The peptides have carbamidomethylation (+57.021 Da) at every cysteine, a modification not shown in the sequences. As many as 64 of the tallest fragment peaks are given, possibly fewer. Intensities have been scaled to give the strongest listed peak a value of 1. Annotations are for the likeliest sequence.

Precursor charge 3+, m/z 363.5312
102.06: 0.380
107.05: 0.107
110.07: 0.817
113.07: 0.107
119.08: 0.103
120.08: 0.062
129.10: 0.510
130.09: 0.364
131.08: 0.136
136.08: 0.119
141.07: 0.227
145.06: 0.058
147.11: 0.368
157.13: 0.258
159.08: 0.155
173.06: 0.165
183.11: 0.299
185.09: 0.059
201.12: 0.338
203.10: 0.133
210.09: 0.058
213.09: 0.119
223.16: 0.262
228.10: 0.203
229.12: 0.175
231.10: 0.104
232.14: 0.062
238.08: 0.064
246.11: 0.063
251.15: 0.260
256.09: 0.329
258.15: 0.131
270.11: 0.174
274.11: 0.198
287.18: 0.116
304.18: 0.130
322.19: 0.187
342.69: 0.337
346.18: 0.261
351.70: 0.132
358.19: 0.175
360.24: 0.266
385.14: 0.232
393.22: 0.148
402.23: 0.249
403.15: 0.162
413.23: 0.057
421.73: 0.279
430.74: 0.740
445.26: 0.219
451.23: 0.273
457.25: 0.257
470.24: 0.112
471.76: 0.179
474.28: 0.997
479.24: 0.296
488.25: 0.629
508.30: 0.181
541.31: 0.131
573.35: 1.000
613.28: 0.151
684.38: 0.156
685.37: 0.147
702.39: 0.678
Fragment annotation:
ion	m/z
imm(E)	102.06
y1-H2O	129.10
y1-NH3	130.09
internal GT-CO	131.08
internal GT-H2O	141.07
internal DG-CO	145.06
y1	147.11
internal GT	159.08
internal DG	173.06
a2	201.12
internal TE-CO	203.10
internal TE-H2O	213.09
b2	229.12
internal TE	231.10
internal DGT-H2O	256.09
a3	258.15
internal DGT	274.11
y5^2	287.18
y6-H2O^2	342.69
y6^2	351.70
y3	360.24
y7-H2O^2	393.22
y7^2	402.23
internal DGTE	403.15
y8-H2O^2	421.73
y8^2	430.74
y4-NH3	457.25
y4	474.28
y9-H2O^2	479.24
y9^2	488.25
y5	573.35
y6-H2O	684.38
y6-NH3	685.37
y6	702.39
Top candidate: LDGTEVNGRK
P(correct): 0.99
Monoisotopic mass: 1087.5622 Da; Mass error: +8.8 ppm; Backbone bonds with an ion: 8 of 9; From protein: Serine/arginine-rich splicing factor 4 (SRSF4, Q08170); Location: 160-169; Protein's organism: Homo sapiens; Measured neutral mass: 1087.572 Da; Order not shown by the fragments: G8-R9

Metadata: Sample species: Homo sapiens. Proteolysis: trypsin. How were the ions fragmented? By HCD.